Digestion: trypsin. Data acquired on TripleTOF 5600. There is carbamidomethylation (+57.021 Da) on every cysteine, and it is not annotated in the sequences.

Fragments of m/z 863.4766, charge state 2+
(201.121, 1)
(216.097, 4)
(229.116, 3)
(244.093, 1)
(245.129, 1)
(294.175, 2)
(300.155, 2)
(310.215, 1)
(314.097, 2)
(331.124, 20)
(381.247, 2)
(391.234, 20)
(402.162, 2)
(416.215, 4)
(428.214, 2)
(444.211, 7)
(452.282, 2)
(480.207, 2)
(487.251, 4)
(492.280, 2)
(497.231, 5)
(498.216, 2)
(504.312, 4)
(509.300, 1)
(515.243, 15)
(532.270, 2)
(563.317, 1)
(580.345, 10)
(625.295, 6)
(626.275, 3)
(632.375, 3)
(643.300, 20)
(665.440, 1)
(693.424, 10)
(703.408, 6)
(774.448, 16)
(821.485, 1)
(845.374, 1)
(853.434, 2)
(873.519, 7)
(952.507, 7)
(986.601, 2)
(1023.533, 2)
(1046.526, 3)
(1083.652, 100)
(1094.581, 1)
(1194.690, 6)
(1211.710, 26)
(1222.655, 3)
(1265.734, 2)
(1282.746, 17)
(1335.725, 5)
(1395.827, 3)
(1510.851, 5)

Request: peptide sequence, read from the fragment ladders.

Precursor m/z 863.4766, charge 2+, neutral mass 1724.939 Da.

y series, read from the C-terminus, starting from water plus a proton (19.018):
y2 294.175: +275.157 = possibly F + K (order not shown)
y3 391.234: +97.059 = P
y4 504.312: +113.078 = L/I
y5 632.375: +128.063 = Q
y6 703.408: +71.033 = A
y7 774.448: +71.040 = A
y8 873.519: +99.071 = V
y9 986.601: +113.082 = L/I
y10 1083.652: +97.051 = P
y11 1211.710: +128.058 = Q
y12 1282.746: +71.036 = A
y13 1395.827: +113.081 = L/I
y14 1510.851: +115.024 = D
From the end of the y ladder to the whole peptide (MH+): 215.09 = possibly N + T, or Q + S (order not shown)

b-ion series, N-terminus onward, starting at 1.007 (a proton):
b2 216.097: +215.090 = possibly N + T, or Q + S (order not shown)
b3 331.124: +115.027 = D
b4 444.211: +113.087 = L/I
b5 515.243: +71.032 = A
b6 643.300: +128.057 = Q
b8 853.434: +210.134 = possibly L/I + P (order not shown)
b9 952.507: +99.073 = V
b10 1023.533: +71.026 = A
b11 1094.581: +71.048 = A
b12 1222.655: +128.074 = Q
b13 1335.725: +113.070 = L/I
MH+ - H2O - last b ion: 372.21 = a stretch that the mass alone does not identify

Sequence with mass gaps: {215.090}DLAQPLVAAQLP{275.157}. Leu and Ile weigh the same, so both are written L.

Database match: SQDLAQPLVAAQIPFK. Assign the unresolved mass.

215.090 = SQ (calculated 215.091)
275.157 = FK (calculated 275.163)
Total: 1724.946 Da calculated, 1724.939 Da from the precursor.

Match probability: 99%
Identified fragments: 1083.652 -> y10; 1211.710 -> y11; 391.234 -> y3; 643.300 -> b6; 331.124 -> b3; 1282.746 -> y12; 774.448 -> y7; 515.243 -> b5; 580.345 -> PLVAAQ internal; 444.211 -> b4; 952.507 -> b9; 873.519 -> y8; 625.295 -> b6-18; 703.408 -> y6; 1194.690 -> y11-17; 1510.851 -> y14; 1335.725 -> b13; 497.231 -> b5-18; 416.215 -> a4; 504.312 -> y4; 216.097 -> b2; 487.251 -> a5; 626.275 -> b6-17; 1395.827 -> y13; 632.375 -> y5; 229.116 -> DL internal; 1222.655 -> b12; 1023.533 -> b10; 294.175 -> y2; 314.097 -> b3-17; 498.216 -> b5-17; 452.282 -> PLVAA internal; 853.434 -> b8; 381.247 -> PLVA internal; 300.155 -> DLA internal; 986.601 -> y9; 428.214 -> QDLA internal; 1265.734 -> y12-17; 1094.581 -> b11; 244.093 -> QD internal; 201.121 -> DL-28 internal; 245.129 -> PF internal